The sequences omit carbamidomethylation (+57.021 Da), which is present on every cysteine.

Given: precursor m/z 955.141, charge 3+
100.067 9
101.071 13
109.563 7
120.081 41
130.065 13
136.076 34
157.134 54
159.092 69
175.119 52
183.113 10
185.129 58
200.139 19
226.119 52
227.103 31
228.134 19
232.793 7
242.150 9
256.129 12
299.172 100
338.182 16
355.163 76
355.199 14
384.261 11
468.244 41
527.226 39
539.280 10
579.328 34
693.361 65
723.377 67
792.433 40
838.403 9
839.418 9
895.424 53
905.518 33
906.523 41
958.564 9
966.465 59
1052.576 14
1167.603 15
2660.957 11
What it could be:
- ALNIPEQLPQWDMCNFLVNLQYR with an M+1 precursor (likely, 70%)
- ALNIPEQLPQWDMCN(+0.98)FLVNLQYR (unlikely, 20%)
The extra dalton could be deamidation or an isotope peak.
Protein match: Lysosomal protective protein (CTSA, P10619)
Organism: Homo sapiens
Precursor neutral mass: 2862.401 Da (M+1 peak)
Peak annotations for the first candidate: 175.119 = y1 +R, 338.182 = y2 +Y, 579.328 = y4 +LQ, 693.361 = y5 +N, 792.433 = y6 +V, 905.518 = y7 +L, 1052.576 = y8 +F, 185.129 = b2 +AL, 299.172 = b3 +N, 157.134 = a2, 200.139 = internal LN-28, 226.119 = internal PQ, 227.103 = internal PE, 228.134 = internal LN, 242.150 = internal QL, 355.163 = internal PEQ, 468.244 = internal IPEQ, 527.226 = internal PQWD, 101.071 = Imm-Q, 120.081 = Imm-F, 136.076 = Imm-Y, 159.092 = Imm-W, 906.523 = y7 M+1

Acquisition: The biological material was derived from Homo sapiens. The sample: strain: HUVEC (primary human umbilical vein endothelial cells); material: endothelial cells; extract: cytoplasmic protein fraction; treatment: untreated control; method: Q Exactive, data-dependent acquisition, label-free. The protease here was trypsin. Dissociation method: HCD.